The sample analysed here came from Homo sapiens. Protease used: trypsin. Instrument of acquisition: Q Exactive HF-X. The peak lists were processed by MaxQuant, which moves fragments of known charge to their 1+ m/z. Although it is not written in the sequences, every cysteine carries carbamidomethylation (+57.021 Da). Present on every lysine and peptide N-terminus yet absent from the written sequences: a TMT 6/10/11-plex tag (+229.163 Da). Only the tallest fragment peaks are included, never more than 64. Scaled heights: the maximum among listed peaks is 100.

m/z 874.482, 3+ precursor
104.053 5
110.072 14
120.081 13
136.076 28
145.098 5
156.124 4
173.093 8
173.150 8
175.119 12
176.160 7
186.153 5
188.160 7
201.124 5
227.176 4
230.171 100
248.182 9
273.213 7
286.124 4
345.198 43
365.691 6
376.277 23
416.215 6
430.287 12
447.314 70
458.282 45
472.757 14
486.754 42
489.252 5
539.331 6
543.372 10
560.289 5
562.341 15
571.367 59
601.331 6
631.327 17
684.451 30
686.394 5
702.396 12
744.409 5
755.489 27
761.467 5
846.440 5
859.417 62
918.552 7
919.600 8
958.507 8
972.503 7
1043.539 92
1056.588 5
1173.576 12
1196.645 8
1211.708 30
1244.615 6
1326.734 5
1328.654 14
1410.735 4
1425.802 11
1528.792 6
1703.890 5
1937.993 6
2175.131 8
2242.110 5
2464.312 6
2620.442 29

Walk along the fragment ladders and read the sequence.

The precursor ion (m/z 874.482, charge 3+) has a neutral mass of 2620.424 Da.

Beginning at water plus a proton (19.018), read the y ions from the C-terminus:
y1 376.277: +357.259 = K(+229.16)
y2 447.314: +71.037 = A
y3 562.341: +115.027 = tentatively D
y4 919.600: +357.259 = K(+229.16)
y6 1211.708: +292.108 = possibly E + Y (order not shown)
y7 1326.734: +115.026 = D
y8 1425.802: +99.068 = V
y10 1703.890: +278.088 = possibly D + Y, or M + M(+15.99) (order not shown)
y12 1937.993: +234.103 = possibly A + Y, or F + S, or H + P (order not shown)
Gap from the last y ion to MH+: 683.44 = an unread stretch

b ladder as read from the N-terminus, with a proton (1.007) as the base:
b1 345.198: +344.191 = D with the terminal +229.16
b2 458.282: +113.084 = L/I
b3 571.367: +113.085 = L/I
b4 684.451: +113.084 = L/I
b5 755.489: +71.038 = A
b6 918.552: +163.063 = Y
b8 1196.645: +278.093 = possibly D + Y, or F + M, or M + M(+15.99) (order not shown)
b10 1410.735: +214.090 = possibly D + V (order not shown)
b ion 2175.131: +764.396 = an unread stretch
(MH+ - H2O) less the final b ion: 428.29 = possibly A + K(+229.16) (order not shown)

Combined: DLLLAY{278.093}VD{292.108}K{115.027}AK. These steps give only the mass of each gap. I and L are not distinguished.

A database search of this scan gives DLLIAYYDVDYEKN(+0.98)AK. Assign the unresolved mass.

- YD: calculated 278.090, observed 278.093
- YE: calculated 292.106, observed 292.108
- N(+0.98): calculated 115.027, observed 115.027
Whole peptide: calculated 2620.424 Da, measured 2620.424.

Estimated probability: 99%
Peak labels: 136.076 imm Y | 227.176 internal LL | 230.171 intact tag | 345.198 b1 | 376.277 y1 | 430.287 a2 | 447.314 y2 | 458.282 b2 | 543.372 a3 | 562.341 y3 | 571.367 b3 | 684.451 b4 | 755.489 b5 | 918.552 b6 | 919.600 y4 | 1196.645 b8 | 1211.708 y6 | 1326.734 y7 | 1410.735 b10 | 1425.802 y8 | 1703.890 y10 | 1937.993 y12 | 2175.131 b14